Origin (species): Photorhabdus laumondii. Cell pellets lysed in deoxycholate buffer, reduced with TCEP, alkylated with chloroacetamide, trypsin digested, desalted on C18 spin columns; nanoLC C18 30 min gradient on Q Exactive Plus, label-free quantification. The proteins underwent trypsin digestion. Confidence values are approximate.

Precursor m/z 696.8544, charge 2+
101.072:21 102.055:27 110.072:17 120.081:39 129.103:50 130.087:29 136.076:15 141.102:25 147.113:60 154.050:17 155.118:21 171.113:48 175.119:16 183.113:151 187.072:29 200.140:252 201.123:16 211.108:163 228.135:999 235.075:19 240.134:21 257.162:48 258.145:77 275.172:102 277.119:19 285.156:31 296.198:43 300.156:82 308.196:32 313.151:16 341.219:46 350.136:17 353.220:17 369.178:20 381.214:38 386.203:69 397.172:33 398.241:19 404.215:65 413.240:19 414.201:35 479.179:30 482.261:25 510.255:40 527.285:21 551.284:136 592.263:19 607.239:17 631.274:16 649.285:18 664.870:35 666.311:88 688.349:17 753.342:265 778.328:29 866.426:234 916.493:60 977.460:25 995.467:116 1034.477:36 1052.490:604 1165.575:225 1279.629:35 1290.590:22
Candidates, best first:
#1 LNIGELSDFEQK - 99%
Mods: none; Chemical formula: C61H97N15O22; Calculated monoisotopic mass: 1391.6933 Da; Precursor error: +0.7 ppm; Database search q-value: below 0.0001; Taxon: Photorhabdus laumondii; Neutral mass: 1391.694 Da; Residues whose order the peaks leave open: none
Labelled peaks: 101.072 imm(Q) | 102.055 imm(E) | 120.081 imm(F) | 129.103 y1-H2O | 130.087 y1-NH3 | 147.113 y1 | 171.113 internal IG | 183.113 internal LS-H2O | 187.072 internal GE | 200.140 a2 | 201.123 internal LS | 211.108 b2-NH3 | 228.135 b2 | 257.162 y2-H2O | 258.145 y2-NH3 | 275.172 y2 | 277.119 internal FE | 285.156 internal NIG | 300.156 internal IGE | 341.219 b3 | 350.136 internal SDF | 381.214 b4-NH3 | 386.203 y3-H2O | 398.241 b4 | 404.215 y3 | 413.240 internal IGEL | 414.201 internal NIGE | 479.179 internal SDFE | 510.255 b5-NH3 | 527.285 b5 | 551.284 y4 | 649.285 y5-NH3 | 666.311 y5 | 688.349 p-NH3++ | 753.342 y6 | 866.426 y7 | 977.460 y8-H2O | 995.467 y8 | 1034.477 y9-H2O | 1052.490 y9 | 1165.575 y10 | 1279.629 y11